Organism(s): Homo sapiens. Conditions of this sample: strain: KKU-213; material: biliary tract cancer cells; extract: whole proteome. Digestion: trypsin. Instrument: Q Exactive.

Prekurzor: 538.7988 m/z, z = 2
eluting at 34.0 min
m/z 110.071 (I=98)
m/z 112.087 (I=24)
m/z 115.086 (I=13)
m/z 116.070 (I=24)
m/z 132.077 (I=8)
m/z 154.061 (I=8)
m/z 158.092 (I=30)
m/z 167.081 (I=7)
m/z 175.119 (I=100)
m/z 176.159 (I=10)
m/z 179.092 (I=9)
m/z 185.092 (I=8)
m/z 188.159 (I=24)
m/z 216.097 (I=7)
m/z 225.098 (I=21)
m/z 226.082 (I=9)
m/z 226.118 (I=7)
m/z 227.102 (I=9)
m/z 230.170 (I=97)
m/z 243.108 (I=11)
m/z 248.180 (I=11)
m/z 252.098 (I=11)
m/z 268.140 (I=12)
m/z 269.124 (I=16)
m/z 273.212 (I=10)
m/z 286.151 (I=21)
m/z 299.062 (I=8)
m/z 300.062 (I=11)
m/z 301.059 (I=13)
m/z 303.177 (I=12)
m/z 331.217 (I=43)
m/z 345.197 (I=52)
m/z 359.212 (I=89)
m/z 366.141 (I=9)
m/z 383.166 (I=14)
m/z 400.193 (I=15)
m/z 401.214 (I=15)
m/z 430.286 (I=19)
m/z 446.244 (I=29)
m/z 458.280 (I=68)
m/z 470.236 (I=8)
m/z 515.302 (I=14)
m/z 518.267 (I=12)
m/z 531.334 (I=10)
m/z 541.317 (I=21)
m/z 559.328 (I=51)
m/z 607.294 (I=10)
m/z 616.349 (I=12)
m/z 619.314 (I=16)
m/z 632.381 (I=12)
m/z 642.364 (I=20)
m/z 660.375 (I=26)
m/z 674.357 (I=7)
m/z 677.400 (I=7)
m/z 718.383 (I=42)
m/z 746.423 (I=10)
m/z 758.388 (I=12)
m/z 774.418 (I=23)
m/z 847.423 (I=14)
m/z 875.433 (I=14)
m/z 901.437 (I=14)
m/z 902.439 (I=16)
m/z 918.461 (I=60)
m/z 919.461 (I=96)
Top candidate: (tmt)-EVTTNQR (confident)
Mods: a TMT 6/10/11-plex tag on the N-terminus
Calculated monoisotopic mass: 1075.5825 Da
Precursor error: +0.5 ppm
Share of listed intensity explained: 51%
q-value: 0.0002
Source protein: Telomerase Cajal body protein 1 (WRAP53, Q9BUR4)
Residues whose order the peaks leave open: none
Annotated peaks: immonium R-NH3 = 112.087, y1-NH3 = 158.092, y1 = 175.119, internal-TN = 216.097, whole tag = 230.170, internal-NQ = 243.108, y2-NH3 = 286.151, y2 = 303.177, a1 = 331.217, b1 = 359.212, y3-NH3 = 400.193, a2 = 430.286, b2 = 458.280, y4 = 518.267, a3 = 531.334, b3-H2O = 541.317, b3 = 559.328, y5 = 619.314, a4 = 632.381, b4-H2O = 642.364, b4 = 660.375, y6 = 718.383, a5 = 746.423, b5 = 774.418